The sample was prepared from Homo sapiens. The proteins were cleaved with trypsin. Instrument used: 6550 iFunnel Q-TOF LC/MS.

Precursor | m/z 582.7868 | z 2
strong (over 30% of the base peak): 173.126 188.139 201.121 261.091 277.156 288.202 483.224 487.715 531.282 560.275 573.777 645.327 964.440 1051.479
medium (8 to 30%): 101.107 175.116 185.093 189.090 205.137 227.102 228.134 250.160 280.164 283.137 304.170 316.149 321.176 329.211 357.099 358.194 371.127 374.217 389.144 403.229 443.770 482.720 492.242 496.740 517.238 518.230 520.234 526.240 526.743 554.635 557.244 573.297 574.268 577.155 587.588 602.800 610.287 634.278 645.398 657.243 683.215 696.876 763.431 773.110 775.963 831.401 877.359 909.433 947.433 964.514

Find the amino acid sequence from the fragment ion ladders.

The precursor has m/z 582.7868 and charge 2+, which gives a neutral mass of 1163.559 Da.

y series from the C-terminal end, starting value H2O + H+ (19.018):
y1 175.116: +156.098 = R
y2 288.202: +113.086 = L/I
y3 403.229: +115.027 = D
y 531.282: +128.053 = maybe Q, or A + G; order not shown
y 645.327: +114.045 = N
y 964.440: +319.113 = a stretch that the mass alone does not identify
y 1051.479: +87.039 = S
Subtracting the last y ion from MH+: 113.09 = L/I

With a proton (1.007) as the starting point, the b ladder from the N-terminus reads:
b2 201.121: +200.114 = maybe L/I + S, or T + V; order not shown
b3 316.149: +115.028 = D
b5 520.234: +204.085 = maybe F + G; order not shown
b6 634.278: +114.044 = N
b 877.359: +243.081 = maybe D + Q, or E + N, or G + W; order not shown
Step from the final b ion to the whole peptide (MH+ - H2O): 269.20 = maybe L/I + R; order not shown

Together the steps give LSD[gap 204.085]N[gap 128.053]DLR, with each open stretch written as its mass. Leu and Ile weigh the same, so both are written L.

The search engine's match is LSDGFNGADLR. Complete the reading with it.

204.085 = GF (calculated 204.090)
128.053 = GA (calculated 128.059)
Calculated mass 1163.557 Da; observed 1163.559 Da.

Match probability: 99%
Peak identities:
173.126 → a2
175.116 → y1
201.121 → b2
288.202 → y2
316.149 → b3
403.229 → y3
482.720 → y9^2
492.242 → a5
517.238 → y10-H2O^2
520.234 → b5
526.240 → y10^2
526.743 → y10^2+i
531.282 → y5
573.777 → p-H2O^2
574.268 → p-NH3^2
634.278 → b6
645.327 → y6
831.401 → y8-H2O
877.359 → b9
947.433 → y9-NH3
964.440 → y9
1051.479 → y10